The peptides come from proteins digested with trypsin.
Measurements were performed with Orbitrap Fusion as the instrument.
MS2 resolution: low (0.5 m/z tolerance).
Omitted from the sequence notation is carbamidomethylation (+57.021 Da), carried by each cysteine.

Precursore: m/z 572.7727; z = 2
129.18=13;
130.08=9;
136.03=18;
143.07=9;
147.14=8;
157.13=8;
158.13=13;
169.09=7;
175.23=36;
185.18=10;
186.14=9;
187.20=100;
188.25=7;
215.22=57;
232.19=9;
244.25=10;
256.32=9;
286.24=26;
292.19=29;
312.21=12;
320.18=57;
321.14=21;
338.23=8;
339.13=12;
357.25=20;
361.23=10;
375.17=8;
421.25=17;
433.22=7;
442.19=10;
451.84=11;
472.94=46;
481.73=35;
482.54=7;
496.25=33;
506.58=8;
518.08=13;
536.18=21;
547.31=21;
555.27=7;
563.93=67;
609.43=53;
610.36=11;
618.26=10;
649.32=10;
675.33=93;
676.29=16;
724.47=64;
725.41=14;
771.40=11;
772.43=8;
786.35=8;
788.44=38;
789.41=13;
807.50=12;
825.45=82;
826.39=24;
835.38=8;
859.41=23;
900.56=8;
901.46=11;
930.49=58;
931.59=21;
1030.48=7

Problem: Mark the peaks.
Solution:
| m/z | ion |
|---|---|
| 825.45 | y7+ |
| 563.93 | precursor-H2O++ |
| 724.47 | y6+ |
| 320.18 | b3+ |
| 609.43 | y5+ |
| 175.23 | y1+ |
| 481.73 | y8++ |
| 496.25 | y4+ |
| 292.19 | a3+ |
| 826.39 | y7+ isotope |
| 536.18 | b5+ |
| 136.03 | immonium Y |
| 421.25 | b4+ |
| 725.41 | y6+ isotope |
| 158.13 | y1-NH3+ |
| 807.50 | b8+ |
| 610.36 | y5+ isotope |
| 649.32 | b6+ |
| 157.13 | y1-H2O+ |
| 338.23 | y2+ |

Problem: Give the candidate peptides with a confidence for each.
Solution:
1. (pyro)-QAHTDLSAYR, probability 99%

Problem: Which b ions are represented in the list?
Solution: b3, b4, b5, b6 and b8.

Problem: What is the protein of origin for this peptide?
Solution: Alanine--tRNA ligase (alaS, A0QWQ4), residues 446 to 455.

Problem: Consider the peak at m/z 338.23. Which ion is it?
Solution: The m/z 338.23 peak is y2+, meaning the last 2 residues (YR), charge 1+.

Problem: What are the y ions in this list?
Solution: y1, y2, y4, y5, y6, y7 and y8.